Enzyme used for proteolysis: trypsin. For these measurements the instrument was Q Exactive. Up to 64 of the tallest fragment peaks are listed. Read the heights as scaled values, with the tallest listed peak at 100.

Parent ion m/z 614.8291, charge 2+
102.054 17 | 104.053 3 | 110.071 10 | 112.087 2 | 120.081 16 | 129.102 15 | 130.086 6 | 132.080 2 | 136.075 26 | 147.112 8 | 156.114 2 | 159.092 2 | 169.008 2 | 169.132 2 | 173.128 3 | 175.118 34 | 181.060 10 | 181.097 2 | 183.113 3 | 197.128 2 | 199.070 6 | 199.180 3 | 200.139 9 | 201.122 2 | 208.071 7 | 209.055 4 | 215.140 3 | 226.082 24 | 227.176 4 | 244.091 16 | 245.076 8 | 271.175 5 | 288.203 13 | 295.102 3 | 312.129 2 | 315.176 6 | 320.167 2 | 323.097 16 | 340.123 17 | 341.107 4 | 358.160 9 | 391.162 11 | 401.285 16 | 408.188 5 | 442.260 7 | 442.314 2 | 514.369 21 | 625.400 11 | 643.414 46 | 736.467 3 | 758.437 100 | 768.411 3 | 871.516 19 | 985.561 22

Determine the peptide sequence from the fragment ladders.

The precursor's neutral mass is 1227.644 Da, given m/z 614.8291 and charge 2+.

y series, read from the C-terminus, starting from water plus a proton (19.018):
y1 175.118: +156.100 = R
y2 288.203: +113.085 = L/I
y3 401.285: +113.082 = L/I
y4 514.369: +113.084 = L/I
y5 643.414: +129.045 = E
y6 758.437: +115.023 = D
y7 871.516: +113.079 = L/I
y8 985.561: +114.045 = N
The gap from the last y ion to the whole peptide (MH+) is 243.09, which corresponds to perhaps D + Q, or E + N, or G + W (order unknown)

Sequence with mass gaps: [243.09 Da]NLDELLLR. Any L could be I.

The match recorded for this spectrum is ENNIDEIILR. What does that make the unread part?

243.09 Da is EN, whose residues add up to 243.086.
Calculated mass 1227.646 Da; observed 1227.644 Da.

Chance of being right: 0.99
Ion assignments: 175.118 y1, 288.203 y2, 401.285 y3, 514.369 y4, 643.414 y5, 758.437 y6, 871.516 y7, 985.561 y8, 244.091 b2, 271.175 y2-NH3, 625.400 y5-H2O, 226.082 b2-H2O, 340.123 b3-H2O, 341.107 b3-NH3, 102.054 a1, 199.180 internal-II-CO, 227.176 internal-II, 245.076 internal-DE, 358.160 internal-IDE, 112.087 R-NH3 immonium